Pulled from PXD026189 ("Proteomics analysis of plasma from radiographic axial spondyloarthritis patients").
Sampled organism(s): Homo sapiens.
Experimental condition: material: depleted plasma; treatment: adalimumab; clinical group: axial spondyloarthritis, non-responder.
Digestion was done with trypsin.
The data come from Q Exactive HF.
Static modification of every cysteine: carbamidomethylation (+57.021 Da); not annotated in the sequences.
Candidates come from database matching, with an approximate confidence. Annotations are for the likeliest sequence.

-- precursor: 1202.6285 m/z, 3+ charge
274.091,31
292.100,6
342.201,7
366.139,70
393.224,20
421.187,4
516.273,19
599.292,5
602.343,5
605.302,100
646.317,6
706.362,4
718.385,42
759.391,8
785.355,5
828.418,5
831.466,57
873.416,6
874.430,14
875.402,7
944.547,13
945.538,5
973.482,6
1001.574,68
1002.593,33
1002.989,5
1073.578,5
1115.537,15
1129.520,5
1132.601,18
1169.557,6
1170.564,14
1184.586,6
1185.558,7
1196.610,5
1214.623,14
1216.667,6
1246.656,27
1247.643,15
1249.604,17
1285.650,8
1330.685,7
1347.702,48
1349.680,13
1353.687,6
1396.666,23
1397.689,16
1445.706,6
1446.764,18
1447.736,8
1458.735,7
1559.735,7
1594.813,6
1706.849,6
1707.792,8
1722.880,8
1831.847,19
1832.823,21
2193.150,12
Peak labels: 393.224 [y3+], 605.302 [y5+], 718.385 [y6+], 831.466 [y7+], 944.547 [y8+], 1001.574 [y9+], 1132.601 [y10+], 1246.656 [y11+], 1347.702 [y12+], 1446.764 [y13+], 1722.880 [y15+], 342.201 [b3+], 873.416 [b8+], 1115.537 [b10+], 1285.650 [b12+], 1330.685 [y12-NH3+], 785.355 [b7-NH3+], 1196.610 [precursor-NH3+++]
Interpretation: LEVANM[Oxidation]QAELVAKPSVSVEFVTNMGIIIPDFAR with an M+1 precursor
Confidence: 0.60
Next best: none
Observed mass: 3604.864 Da (M+1 peak)